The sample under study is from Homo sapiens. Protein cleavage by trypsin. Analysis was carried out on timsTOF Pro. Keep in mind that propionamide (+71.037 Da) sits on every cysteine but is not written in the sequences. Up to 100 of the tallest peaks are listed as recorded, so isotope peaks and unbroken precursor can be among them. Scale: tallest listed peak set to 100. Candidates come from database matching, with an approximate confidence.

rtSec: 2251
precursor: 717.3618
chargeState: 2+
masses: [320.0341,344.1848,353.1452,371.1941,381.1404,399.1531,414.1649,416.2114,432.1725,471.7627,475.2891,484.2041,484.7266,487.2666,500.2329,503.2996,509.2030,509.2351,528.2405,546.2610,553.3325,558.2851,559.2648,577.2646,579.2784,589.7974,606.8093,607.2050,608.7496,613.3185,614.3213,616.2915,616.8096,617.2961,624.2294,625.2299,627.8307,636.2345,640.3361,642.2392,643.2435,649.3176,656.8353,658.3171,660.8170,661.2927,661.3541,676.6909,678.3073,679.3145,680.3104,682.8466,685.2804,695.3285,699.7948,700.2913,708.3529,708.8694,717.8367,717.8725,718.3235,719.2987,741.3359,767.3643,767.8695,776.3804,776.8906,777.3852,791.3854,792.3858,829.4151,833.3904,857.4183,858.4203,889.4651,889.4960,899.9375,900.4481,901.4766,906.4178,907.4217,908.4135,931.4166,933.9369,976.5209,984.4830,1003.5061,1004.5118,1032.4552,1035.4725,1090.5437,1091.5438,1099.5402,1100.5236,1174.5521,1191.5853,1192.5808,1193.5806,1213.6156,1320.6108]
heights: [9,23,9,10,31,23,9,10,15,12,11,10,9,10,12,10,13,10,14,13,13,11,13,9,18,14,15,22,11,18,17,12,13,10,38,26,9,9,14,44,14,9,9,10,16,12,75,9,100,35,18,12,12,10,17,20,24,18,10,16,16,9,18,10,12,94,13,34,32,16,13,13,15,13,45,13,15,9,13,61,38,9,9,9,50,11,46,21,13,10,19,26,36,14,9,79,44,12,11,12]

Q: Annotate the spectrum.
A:
475.2891: y4
661.3541: y6
776.3804: y7
889.4651: y8
1003.5061: y9
1090.5437: y10
1191.5853: y11
660.8170: y12^2
344.1848: b3
1174.5521: y11-NH3
640.3361: b6-H2O
708.3529: precursor-H2O^2
432.1725: int. ETSN
777.3852: y7 isotope
1004.5118: y9 isotope
1192.5808: y11 isotope
1193.5806: y11 2nd isotope

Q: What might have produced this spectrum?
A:
1) IETSNLDGETNLK (almost certain, 99%)

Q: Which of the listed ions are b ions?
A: b3.

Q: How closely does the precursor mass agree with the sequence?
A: The calculated m/z is 717.3596, so the error is +3.1 ppm.

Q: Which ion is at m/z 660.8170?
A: m/z 660.8170 is assigned as y12^2, that is, the last 12 residues (ETSNLDGETNLK), charge 2+.

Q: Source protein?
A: Phospholipid-transporting ATPase IA (ATP8A1, Q9Y2Q0), residues 183 to 195.